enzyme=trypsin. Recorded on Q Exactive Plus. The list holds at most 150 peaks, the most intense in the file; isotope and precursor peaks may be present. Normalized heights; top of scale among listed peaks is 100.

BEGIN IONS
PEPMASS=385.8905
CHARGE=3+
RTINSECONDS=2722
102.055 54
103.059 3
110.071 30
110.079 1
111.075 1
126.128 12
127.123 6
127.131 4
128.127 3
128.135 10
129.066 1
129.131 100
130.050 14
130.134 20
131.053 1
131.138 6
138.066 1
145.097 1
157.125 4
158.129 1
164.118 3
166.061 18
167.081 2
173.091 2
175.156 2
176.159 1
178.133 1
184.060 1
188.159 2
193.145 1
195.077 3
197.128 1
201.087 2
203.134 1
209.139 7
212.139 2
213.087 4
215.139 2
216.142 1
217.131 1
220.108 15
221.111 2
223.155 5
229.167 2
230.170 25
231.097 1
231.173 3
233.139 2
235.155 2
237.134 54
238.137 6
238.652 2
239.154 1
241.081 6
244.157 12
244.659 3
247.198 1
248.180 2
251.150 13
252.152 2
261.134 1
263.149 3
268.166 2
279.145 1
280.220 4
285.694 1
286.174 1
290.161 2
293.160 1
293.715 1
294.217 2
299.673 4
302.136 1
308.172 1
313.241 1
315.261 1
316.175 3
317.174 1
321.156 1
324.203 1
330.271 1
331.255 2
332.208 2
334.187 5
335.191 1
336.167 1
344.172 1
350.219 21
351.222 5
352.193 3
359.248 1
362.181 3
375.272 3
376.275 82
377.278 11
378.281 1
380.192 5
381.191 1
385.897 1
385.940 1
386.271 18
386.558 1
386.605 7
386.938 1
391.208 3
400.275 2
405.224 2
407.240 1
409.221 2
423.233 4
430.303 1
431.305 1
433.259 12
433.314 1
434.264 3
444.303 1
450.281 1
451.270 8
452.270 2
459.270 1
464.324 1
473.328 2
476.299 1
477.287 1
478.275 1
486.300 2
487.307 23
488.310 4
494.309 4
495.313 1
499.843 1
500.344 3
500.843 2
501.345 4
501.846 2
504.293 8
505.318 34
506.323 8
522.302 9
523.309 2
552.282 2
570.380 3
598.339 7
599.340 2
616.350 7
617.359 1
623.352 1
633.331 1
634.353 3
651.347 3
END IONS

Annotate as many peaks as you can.
376.275 y1 +K(tmt); 505.318 y2 +E; 237.134 b2 +VH; 350.219 b3 +L; 451.270 b4 +T; 522.302 b5 +A; 651.347 b6 +E; 359.248 y1-NH3; 487.307 y2-H2O; 244.157 y2-H2O 2+; 616.350 y3-H2O; 332.208 b3-H2O; 433.259 b4-H2O; 217.131 b4-H2O 2+; 504.293 b5-H2O; 633.331 b6-H2O; 317.174 b6-H2O 2+; 209.139 a2; 494.309 a5; 623.352 a6; 145.097 int(TA-CO); 173.091 int(TA); 197.128 int(LT-H2O); 201.087 int(AE); 215.139 int(LT); 223.155 int(HL-CO); 251.150 int(HL); 268.166 int(LTA-H2O); 286.174 int(LTA); 302.136 int(TAE); 423.233 int(HLTA); 102.055 Imm-E; 110.071 Imm-H; 230.170 whole tag; 126.128 reporter ion; 127.123 reporter ion; 127.131 reporter ion; 128.127 reporter ion; 128.135 reporter ion; 129.131 reporter ion; 130.134 reporter ion; 131.138 reporter ion; 103.059 Imm-E iso1; 111.075 Imm-H iso1; 231.173 whole tag iso1; 238.137 b2 iso1; 244.659 y2-H2O 2+ iso1; 252.152 int(HL) iso1; 351.222 b3 iso1; 377.278 y1 iso1; 378.281 y1 iso2; 434.264 b4-H2O iso1; 452.270 b4 iso1; 488.310 y2-H2O iso1; 495.313 a5 iso1; 506.323 y2 iso1; 523.309 b5 iso1

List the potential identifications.
  VHLTAEEK(tmt): high, 99%